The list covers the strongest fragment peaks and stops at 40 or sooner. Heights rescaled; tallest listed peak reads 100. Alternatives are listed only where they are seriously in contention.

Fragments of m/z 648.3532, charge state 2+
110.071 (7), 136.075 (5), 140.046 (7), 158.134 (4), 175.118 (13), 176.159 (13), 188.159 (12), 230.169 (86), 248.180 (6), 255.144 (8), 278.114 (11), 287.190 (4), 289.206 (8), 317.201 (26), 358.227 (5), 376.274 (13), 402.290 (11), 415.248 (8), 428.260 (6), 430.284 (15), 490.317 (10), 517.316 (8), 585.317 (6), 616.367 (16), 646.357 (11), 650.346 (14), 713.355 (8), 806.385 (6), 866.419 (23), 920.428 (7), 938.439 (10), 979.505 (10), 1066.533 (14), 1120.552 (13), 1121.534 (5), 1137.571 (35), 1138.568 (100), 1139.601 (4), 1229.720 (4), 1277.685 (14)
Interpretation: (tmt)-SISEC(cam)NK(tmt)
Estimated confidence: 0.99
Other contenders: none found
Elemental formula: C48[13C]8H96N12[15N]2O18S; Monoisotopic mass: 1294.6957 Da; Error: -3.0 ppm; Explained intensity: 42%; Cleavages seen: 6 of 6; Source protein: Deleted in malignant brain tumors 1 protein-like (NEMVEDRAFT_v1g199744, A7RNK2); Organism: Nematostella vectensis
Fragment ions:
230.169: intact tag
289.206: a1
317.201: b1
376.274: y1
402.290: a2
430.284: b2
490.317: y2
517.316: b3
646.357: b4
650.346: y3
806.385: b5
866.419: y5
920.428: b6
979.505: y6

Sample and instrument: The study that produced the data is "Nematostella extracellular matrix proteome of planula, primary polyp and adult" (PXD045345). Biological source: Nematostella vectensis. The peptides result from digestion with trypsin. The mass spectrometer used for acquisition was Q Exactive.